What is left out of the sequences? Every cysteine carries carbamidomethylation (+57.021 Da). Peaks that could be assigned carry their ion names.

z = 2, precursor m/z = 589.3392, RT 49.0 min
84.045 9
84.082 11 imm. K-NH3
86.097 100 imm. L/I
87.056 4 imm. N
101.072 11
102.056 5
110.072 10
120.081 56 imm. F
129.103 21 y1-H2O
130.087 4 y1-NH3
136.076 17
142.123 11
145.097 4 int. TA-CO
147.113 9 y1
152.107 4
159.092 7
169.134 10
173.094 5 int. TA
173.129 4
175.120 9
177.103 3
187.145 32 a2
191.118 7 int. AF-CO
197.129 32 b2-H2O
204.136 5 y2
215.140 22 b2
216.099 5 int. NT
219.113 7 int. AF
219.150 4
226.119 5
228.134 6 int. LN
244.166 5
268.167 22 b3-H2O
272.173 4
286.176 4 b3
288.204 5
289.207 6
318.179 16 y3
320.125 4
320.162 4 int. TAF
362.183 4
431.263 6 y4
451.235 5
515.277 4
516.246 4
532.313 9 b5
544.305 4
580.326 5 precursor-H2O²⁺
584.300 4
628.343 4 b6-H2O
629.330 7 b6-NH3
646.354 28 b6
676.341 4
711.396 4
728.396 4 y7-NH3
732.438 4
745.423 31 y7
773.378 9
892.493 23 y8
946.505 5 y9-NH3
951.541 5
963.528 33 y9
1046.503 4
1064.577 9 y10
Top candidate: LTAFVNTLNGK
Certainty: 99%
Error: +11.5 ppm; Bond coverage: 10 of 10; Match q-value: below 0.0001

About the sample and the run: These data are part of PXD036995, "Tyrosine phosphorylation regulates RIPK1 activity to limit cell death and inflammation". The sample was obtained from Homo sapiens. The study asks how tyrosine phosphorylation of RIPK1 regulates TNF-induced cell death and inflammation. For the proteomics part, Flag-tagged human RIPK1 was overexpressed in HEK293T cells and immunoprecipitated to identify associated proteins, including candidate kinases, by LC-MS/MS of excised gel bands. Sample conditions: strain: HEK293T; material: cells; genotype: overexpression of Flag-tagged human RIPK1; treatment: anti-Flag pull-down of Flag-RIPK1; extract: anti-Flag immunoprecipitate, in-gel tryptic digest. The digestion used trypsin. Spectra from Orbitrap Fusion, fragmentation method HCD.